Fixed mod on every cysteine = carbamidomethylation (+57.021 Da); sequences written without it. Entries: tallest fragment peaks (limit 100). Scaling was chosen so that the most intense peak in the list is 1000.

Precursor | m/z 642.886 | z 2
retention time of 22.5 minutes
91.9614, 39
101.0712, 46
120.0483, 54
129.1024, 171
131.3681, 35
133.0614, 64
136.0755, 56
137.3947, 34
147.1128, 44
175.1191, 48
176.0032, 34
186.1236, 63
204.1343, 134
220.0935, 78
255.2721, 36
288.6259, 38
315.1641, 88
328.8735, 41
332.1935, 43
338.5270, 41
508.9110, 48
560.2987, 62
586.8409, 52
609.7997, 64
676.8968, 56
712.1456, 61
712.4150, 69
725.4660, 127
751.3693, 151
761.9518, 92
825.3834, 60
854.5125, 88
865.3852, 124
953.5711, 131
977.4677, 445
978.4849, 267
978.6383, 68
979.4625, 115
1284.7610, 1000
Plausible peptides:
1. IKLRVDEVQGK: 0.99
Formula: C56H101N17O17; Bond coverage: 5 of 10; Source protein: Small ribosomal subunit protein eS1 (RPS1, P40910); Position in protein: 84-94; Organism: Candida albicans; Observed mass: 1283.757 Da
Ions assigned: {"y1": 147.1128, "y2": 204.1343, "y3": 332.1935, "y5": 560.2987, "b6": 725.4660, "b7": 854.5125, "b8": 953.5711, "y1-H2O": 129.1024, "y2-H2O": 186.1236, "y3-NH3": 315.1641, "parent": 1284.7610, "Q immonium": 101.0712}

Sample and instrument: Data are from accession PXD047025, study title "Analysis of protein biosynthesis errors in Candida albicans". Sample source (organism): Candida albicans. Enzymatic digestion was performed using trypsin. For these measurements the instrument was Q Exactive.